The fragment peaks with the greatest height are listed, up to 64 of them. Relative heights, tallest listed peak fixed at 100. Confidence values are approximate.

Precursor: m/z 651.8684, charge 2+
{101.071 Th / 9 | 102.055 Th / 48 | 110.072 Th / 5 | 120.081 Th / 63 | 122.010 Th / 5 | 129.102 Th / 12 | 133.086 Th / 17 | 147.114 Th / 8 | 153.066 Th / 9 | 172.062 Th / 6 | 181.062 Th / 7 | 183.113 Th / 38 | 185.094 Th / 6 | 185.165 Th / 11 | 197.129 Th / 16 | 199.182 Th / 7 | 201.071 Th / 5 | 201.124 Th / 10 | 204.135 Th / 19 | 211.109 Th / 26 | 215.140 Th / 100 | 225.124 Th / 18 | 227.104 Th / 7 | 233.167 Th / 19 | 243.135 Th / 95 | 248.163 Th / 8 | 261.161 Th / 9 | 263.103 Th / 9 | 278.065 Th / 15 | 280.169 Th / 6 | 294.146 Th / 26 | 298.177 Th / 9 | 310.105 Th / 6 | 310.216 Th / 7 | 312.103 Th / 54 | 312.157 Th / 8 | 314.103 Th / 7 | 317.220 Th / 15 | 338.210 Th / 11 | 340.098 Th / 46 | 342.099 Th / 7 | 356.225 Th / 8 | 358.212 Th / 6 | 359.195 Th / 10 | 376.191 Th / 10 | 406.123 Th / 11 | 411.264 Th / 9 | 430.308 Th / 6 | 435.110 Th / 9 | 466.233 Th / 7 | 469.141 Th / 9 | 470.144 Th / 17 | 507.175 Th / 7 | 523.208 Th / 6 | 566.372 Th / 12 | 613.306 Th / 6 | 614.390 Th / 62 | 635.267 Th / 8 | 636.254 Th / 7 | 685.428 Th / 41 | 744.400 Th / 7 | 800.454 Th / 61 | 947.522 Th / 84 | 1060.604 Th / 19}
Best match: ELIFDAPSLLGK [99%]
Modifications: none; Molecular formula: C61H99N13O18; Error: -0.7 ppm; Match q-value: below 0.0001; From protein: Inclusion body clearance protein IML2 (IML2, P47031); Protein positions: 526-537; Organism: Saccharomyces cerevisiae; Observed mass: 1301.722 Da; Stretches of unproven order: E1-L2, P7-S8
Assigned peaks: a(1) 102.06, imm(F) 120.08, y(1)-H2O 129.10, y(1) 147.11, internal SL-H2O 183.11, internal PS 185.09, internal SL 201.12, y(2) 204.14, a(2) 215.14, b(2)-H2O 225.12, internal IF-CO 233.17, b(2) 243.14, internal IF 261.16, internal FD 263.10, internal PSL-H2O 280.17, internal PSL 298.18, y(3) 317.22, b(3)-H2O 338.21, internal IFD 376.19, internal PSLL 411.26, y(4) 430.31, y(6) 614.39, y(7) 685.43, y(8) 800.45, y(9) 947.52, y(10) 1060.60

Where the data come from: The biological material was derived from Saccharomyces cerevisiae. Protein digestion was performed with trypsin.